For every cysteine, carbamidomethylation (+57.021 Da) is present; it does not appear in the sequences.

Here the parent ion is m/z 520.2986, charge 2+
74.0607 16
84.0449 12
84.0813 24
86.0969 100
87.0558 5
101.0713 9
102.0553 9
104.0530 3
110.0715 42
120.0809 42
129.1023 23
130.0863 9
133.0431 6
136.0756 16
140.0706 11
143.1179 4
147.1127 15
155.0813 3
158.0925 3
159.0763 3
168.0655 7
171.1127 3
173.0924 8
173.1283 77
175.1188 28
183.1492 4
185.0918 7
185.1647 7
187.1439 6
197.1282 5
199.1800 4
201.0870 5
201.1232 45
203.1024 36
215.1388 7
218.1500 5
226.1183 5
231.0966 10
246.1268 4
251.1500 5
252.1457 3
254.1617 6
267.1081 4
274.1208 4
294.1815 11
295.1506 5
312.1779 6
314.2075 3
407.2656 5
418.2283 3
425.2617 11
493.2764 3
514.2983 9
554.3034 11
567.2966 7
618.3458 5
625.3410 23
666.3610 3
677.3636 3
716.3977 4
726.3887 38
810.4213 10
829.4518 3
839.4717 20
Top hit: SLLTAELHR
Estimated probability: 0.99
Also possible: n/a
Calculated mass: 1038.5822 Da
Intensity explained: 58%
Bond coverage: 7 of 8
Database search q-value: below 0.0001
Species: Ovis aries
Order not shown by the fragments: S1-L2
Marked peaks: 175.1188 (y1 +R); 312.1779 (y2 +H); 425.2617 (y3 +L); 554.3034 (y4 +E); 625.3410 (y5 +A); 726.3887 (y6 +T); 839.4717 (y7 +L); 201.1232 (b2 +SL); 314.2075 (b3 +L); 158.0925 (y1-NH3); 295.1506 (y2-NH3); 173.1283 (a2); 155.0813 (TA-H2O internal); 173.0924 (TA internal); 187.1439 (LT-CO internal); 197.1282 (LT-H2O internal); 201.0870 (AE internal); 215.1388 (LT internal); 251.1500 (LH internal); 74.0607 (imm(T)); 84.0449 (imm(E-H2O)); 86.0969 (imm(L/I)); 102.0553 (imm(E)); 110.0715 (imm(H))

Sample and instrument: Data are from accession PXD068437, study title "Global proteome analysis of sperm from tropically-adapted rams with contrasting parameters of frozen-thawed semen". Species of origin: Ovis aries. Peptides were produced with trypsin as the protease. The instrument was Q Exactive Plus.